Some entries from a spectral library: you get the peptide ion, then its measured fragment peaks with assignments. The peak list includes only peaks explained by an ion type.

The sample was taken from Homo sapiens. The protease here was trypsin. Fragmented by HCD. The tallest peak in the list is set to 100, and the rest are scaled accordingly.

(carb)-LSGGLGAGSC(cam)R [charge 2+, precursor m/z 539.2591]
x=86.097 y=88 immonium L/I
x=112.087 y=3 immonium R-NH3
x=129.102 y=100 a1
x=133.043 y=2 immonium C(cam)
x=143.118 y=5 GL-CO internal
x=145.061 y=3 SG internal
x=157.097 y=60 b1
x=158.092 y=2 y1-NH3
x=171.113 y=4 GL internal
x=175.119 y=16 y1
x=184.071 y=2 SGG-H2O internal
x=202.082 y=16 SGG internal
x=216.134 y=2 a2
x=226.118 y=9 b2-H2O
x=228.134 y=3 GGL internal
x=244.129 y=8 b2
x=248.070 y=2 SC(cam) internal
x=283.140 y=19 b3-H2O
x=285.155 y=2 GGLG internal
x=301.150 y=17 b3
x=315.166 y=14 SGGL internal
x=318.122 y=7 y2-NH3
x=335.149 y=4 y2
x=340.161 y=7 b4-H2O
x=358.171 y=36 b4
x=405.154 y=3 y3-NH3
x=422.181 y=6 y3
x=462.176 y=5 y4-NH3
x=471.256 y=2 b5
x=479.202 y=32 y4
x=533.214 y=2 y5-NH3
x=550.239 y=18 y5
x=589.252 y=2 y6-H2O
x=590.235 y=6 y6-NH3
x=607.260 y=88 y6
x=720.344 y=11 y7
x=777.365 y=12 y8
x=834.386 y=20 y9
x=904.401 y=2 y10-NH3
x=921.418 y=36 y10
Reliability: almost certain